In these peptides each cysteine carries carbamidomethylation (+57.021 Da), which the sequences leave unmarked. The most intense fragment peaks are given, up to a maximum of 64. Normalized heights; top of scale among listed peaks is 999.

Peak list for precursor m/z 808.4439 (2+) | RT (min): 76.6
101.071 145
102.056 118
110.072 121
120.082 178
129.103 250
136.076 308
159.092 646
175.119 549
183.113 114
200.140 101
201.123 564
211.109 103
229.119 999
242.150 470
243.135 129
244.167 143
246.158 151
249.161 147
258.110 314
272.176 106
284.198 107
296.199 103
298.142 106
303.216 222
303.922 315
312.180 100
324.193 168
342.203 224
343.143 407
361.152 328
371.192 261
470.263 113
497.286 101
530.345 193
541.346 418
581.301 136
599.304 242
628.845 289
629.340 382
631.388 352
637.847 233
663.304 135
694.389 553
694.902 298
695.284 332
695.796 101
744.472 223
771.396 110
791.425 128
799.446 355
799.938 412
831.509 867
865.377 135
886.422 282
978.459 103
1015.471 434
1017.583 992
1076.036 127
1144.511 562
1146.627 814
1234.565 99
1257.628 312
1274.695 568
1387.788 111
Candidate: EVIQEWSLTNIKR
Confidence: 99%
Modifications: none; Formula: C72H118N20O22; Monoisotopic mass: 1614.8730 Da; Precursor error: +0.2 ppm; Protein: Talin-1 (Tln1, P26039); Protein positions: 346-358; Organism: Mus musculus
What each peak is:
mz,ion
175.119,y1+ +R
303.216,y2+ +K
530.345,y4+ +NI
631.388,y5+ +T
744.472,y6+ +L
831.509,y7+ +S
1017.583,y8+ +W
1146.627,y9+ +E
1274.695,y10+ +Q
637.847,y10++
1387.788,y11+ +I
694.389,y11++
229.119,b2+ +EV
342.203,b3+ +I
470.263,b4+ +Q
599.304,b5+ +E
628.845,y10-H2O++
629.340,y10-NH3++
211.109,b2-H2O+
324.193,b3-H2O+
581.301,b5-H2O+
102.056,a1+
201.123,a2+
799.446,prec-H2O++
799.938,prec-NH3++
242.150,internal-IQ
258.110,internal-QE
371.192,internal-IQE
101.071,imm. Q
159.092,imm. W

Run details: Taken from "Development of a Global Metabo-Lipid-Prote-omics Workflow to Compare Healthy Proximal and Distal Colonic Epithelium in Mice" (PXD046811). Organism of origin: Mus musculus. The proteins had been digested by trypsin. How were the spectra acquired? On Q Exactive HF-X, using HCD.